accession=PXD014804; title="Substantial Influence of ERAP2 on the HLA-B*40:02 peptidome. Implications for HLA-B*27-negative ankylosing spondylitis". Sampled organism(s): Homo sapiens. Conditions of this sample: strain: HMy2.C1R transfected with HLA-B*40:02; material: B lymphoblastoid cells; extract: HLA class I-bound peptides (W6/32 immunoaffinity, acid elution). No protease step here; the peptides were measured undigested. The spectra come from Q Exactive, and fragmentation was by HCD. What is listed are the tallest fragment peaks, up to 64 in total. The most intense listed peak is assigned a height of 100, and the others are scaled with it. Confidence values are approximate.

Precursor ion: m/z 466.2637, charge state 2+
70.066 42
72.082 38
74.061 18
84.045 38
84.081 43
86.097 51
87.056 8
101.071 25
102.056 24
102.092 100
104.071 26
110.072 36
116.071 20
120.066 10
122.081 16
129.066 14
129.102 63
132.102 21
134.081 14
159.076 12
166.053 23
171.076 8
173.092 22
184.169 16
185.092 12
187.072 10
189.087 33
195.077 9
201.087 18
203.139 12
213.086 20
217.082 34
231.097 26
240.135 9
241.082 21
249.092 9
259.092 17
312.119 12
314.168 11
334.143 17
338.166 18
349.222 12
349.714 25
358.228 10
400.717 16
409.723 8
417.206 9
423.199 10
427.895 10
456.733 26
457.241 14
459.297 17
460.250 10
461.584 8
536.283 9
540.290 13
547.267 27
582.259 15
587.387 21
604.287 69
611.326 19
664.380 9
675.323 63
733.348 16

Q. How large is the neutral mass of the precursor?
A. Mass (neutral) 930.513 Da, computed as (m/z − 1.00728) × 2.

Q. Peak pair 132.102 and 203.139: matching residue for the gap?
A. The observed gap, 71.037, agrees with the residue mass of alanine (A), 71.037.

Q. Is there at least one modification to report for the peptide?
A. No modification to report.

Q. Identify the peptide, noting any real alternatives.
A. SEQKGKAAL (99%)

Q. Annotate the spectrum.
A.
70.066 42 ?
72.082 38 ?
74.061 18 ?
84.045 38 imm(E-H2O)
84.081 43 imm(K-NH3)
86.097 51 imm(L/I)
87.056 8 ?
101.071 25 imm(Q)
102.056 24 imm(E)
102.092 100 ?
104.071 26 ?
110.072 36 ?
116.071 20 ?
120.066 10 ?
122.081 16 ?
129.066 14 ?
129.102 63 ?
132.102 21 y1
134.081 14 ?
159.076 12 ?
166.053 23 ?
171.076 8 ?
173.092 22 ?
184.169 16 ?
185.092 12 ?
187.072 10 ?
189.087 33 a2
195.077 9 ?
201.087 18 ?
203.139 12 y2
213.086 20 ?
217.082 34 b2
231.097 26 ?
240.135 9 ?
241.082 21 ?
249.092 9 ?
259.092 17 ?
312.119 12 ?
314.168 11 ?
334.143 17 ?
338.166 18 ?
349.222 12 ?
349.714 25 y7-NH3++
358.228 10 y7++
400.717 16 b8++
409.723 8 ?
417.206 9 ?
423.199 10 ?
427.895 10 ?
456.733 26 ?
457.241 14 ?
459.297 17 y5
460.250 10 ?
461.584 8 ?
536.283 9 ?
540.290 13 ?
547.267 27 ?
582.259 15 ?
587.387 21 y6
604.287 69 ?
611.326 19 ?
664.380 9 ?
675.323 63 ?
733.348 16 ?

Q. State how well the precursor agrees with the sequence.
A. Calc. m/z 466.2640, error -0.6 ppm.

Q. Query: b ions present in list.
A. b2 and b8.

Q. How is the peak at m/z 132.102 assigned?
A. Peak at m/z 132.102, assigned y1: the last residue (L), charge 1+.

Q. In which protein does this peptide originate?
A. Cytospin-A (SPECC1L, Q69YQ0), residues 550 to 558.